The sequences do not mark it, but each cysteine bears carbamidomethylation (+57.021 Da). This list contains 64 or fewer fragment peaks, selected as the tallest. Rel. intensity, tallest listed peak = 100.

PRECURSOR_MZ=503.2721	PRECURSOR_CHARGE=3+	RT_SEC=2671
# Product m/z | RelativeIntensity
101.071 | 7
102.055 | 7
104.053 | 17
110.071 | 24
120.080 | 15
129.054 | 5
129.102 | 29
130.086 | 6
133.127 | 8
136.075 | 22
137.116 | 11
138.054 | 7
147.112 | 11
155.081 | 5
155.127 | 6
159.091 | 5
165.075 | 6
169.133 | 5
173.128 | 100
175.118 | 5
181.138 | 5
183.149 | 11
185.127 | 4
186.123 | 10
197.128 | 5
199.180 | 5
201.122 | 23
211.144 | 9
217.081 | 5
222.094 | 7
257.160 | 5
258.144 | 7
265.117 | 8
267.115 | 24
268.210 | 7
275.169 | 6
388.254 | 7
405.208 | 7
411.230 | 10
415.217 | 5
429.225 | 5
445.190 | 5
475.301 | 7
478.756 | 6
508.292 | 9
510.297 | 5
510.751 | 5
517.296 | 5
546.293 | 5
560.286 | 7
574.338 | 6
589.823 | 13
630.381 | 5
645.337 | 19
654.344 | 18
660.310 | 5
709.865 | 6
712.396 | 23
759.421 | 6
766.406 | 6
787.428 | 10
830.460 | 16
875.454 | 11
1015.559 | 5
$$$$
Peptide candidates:
1. SLEYGKAELEIQK [high]
Formula: C67H110N16O23 | Calculated monoisotopic mass: 1506.7930 Da | Backbone bonds with an ion: 10 of 12
Peak annotations: imm. Q at 101.071 | imm. E at 102.055 | y_1-H2O+ at 129.102 | y_1-NH3+ at 130.086 | imm. Y at 136.075 | y_1+ at 147.112 | a_2+ at 173.128 | internal GK at 186.123 | b_2+ at 201.122 | y_2-H2O+ at 257.160 | y_2-NH3+ at 258.144 | y_2+ at 275.169 | y_3+ at 388.254 | y_9++ at 508.292 | y_4+ at 517.296 | y_10++ at 589.823 | y_5+ at 630.381 | y_11-H2O++ at 645.337 | y_11++ at 654.344 | y_6+ at 759.421 | y_7+ at 830.460

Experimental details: The sample was prepared from Homo sapiens. Sample conditions: extract: whole proteome; method: triplex SILAC (light/medium/heavy), basic reversed-phase fractionation, Q Exactive; silac mix: light lenalidomide 1 uM, medium lenalidomide 10 uM, heavy DMSO; fraction: 18. Fragmentation used: HCD.